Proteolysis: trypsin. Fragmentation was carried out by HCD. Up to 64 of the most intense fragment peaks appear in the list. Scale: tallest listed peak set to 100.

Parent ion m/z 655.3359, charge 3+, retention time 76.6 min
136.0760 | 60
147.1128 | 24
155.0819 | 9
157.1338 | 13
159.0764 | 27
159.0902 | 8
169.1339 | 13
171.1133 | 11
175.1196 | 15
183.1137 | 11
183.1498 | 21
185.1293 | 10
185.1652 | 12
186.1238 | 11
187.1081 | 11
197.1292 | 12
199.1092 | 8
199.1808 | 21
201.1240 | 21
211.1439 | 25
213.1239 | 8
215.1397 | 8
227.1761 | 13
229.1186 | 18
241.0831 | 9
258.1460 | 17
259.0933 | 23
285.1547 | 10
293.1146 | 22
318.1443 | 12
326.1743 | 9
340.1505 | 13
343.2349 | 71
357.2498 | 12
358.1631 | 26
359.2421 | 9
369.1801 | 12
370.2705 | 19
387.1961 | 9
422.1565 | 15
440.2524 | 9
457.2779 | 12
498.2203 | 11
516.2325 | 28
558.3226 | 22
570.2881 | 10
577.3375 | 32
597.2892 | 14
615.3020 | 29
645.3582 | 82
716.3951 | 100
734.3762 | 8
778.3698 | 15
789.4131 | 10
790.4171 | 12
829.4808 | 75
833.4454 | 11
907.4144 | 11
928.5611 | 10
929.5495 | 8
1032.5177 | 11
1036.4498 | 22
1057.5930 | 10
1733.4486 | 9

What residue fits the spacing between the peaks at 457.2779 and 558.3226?
Between the peaks lies a gap of 101.0447, matching threonine (T), for which the residue mass is 101.0477.

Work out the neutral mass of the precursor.
First m/z − 1.00728, then × 3: 1962.986 Da.

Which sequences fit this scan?
- SAVEEVYEEVLASTNPVK: very strong, 99%

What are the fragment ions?
ion	m/z
y1	147.1128
y3	343.2349
y4	457.2779
y5	558.3226
y6	645.3582
y7	716.3951
y8	829.4808
y10	1057.5930
y14²⁺	789.4131
b2	159.0764
b3	258.1460
b5	516.2325
b6	615.3020
b7	778.3698
b8	907.4144
b9	1036.4498
y4-NH3	440.2524
b4-H2O	369.1801
b5-H2O	498.2203
b6-H2O	597.2892
internal-LA-CO	157.1338
internal-PV-CO	169.1339
internal-AV	171.1133
internal-LA	185.1293
internal-PV	197.1292
internal-VE-CO	201.1240
internal-VE	229.1186
internal-EE-H2O	241.0831
internal-EE	259.0933
internal-YE	293.1146
internal-VEE-H2O	340.1505
internal-VEE	358.1631
internal-YEE	422.1565
Imm-Y	136.0760

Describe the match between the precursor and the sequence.
The mass error is +3.7 ppm, as the calculated m/z is 655.3335.

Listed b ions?
b2, b3, b5, b6, b7, b8 and b9.

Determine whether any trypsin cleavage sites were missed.
Count: 0.